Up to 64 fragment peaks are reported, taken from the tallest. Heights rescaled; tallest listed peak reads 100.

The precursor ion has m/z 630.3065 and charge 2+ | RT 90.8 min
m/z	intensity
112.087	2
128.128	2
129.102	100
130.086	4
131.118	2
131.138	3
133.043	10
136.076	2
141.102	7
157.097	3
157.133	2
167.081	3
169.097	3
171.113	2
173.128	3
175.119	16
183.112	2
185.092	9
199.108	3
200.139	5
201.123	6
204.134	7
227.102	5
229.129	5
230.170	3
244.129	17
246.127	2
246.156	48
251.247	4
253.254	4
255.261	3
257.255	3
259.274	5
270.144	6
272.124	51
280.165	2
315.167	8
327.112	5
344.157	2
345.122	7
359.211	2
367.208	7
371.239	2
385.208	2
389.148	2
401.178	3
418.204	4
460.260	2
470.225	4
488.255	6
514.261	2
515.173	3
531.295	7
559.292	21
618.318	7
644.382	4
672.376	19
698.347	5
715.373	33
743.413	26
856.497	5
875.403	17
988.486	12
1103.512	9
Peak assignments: {"imm R-NH3": 112.087, "a1": 129.102, "imm C(cam)": 133.043, "b1": 157.097, "PS-H2O internal": 167.081, "IG internal": 171.113, "SI-CO internal": 173.128, "y1": 175.119, "SI-H2O internal": 183.112, "PS internal": 185.092, "SI internal": 201.123, "y2-NH3": 229.129, "a2": 244.129, "y2": 246.156, "b2": 272.124, "C(+57.02)PS-H2O internal": 327.112, "y3-NH3": 344.157, "C(+57.02)PS internal": 345.122, "b3": 385.208, "DIC(+57.02) internal": 389.148, "y4-NH3": 401.178, "y4": 418.204, "PSIGD internal": 470.225, "y5-NH3": 514.261, "y6": 618.318, "y7-NH3": 698.347, "y7": 715.373, "y8": 875.403, "y9": 988.486, "y10": 1103.512}
Match: (+57.02)-VDIC(+57.02)PSIGDAR
Reliability: probable
PTMs: carbamidomethylation on the N-terminus and carbamidomethylation on C4
Formula: C51H86N16O19S
Mass error: +0.7 ppm
Intensity explained: 67%
Backbone bonds with an ion: 8 of 10
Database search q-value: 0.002
Protein: Calponin-homology (CH) domain-containing protein (MGAL_10B092334B, A0A8B6CEG0)
Neutral mass: 1258.598 Da
Order not fixed by the main ion series: S6-I7, G8-D9

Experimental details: Sample from Mytilus galloprovincialis. The sample: run type: fraction series; material: hemocytes; tmt mix: 5 control and 5 Vibrio splendidus infected pools; fraction: high pH fraction 1. Digestion protease: trypsin. What were the spectra measured on? LTQ Orbitrap Elite.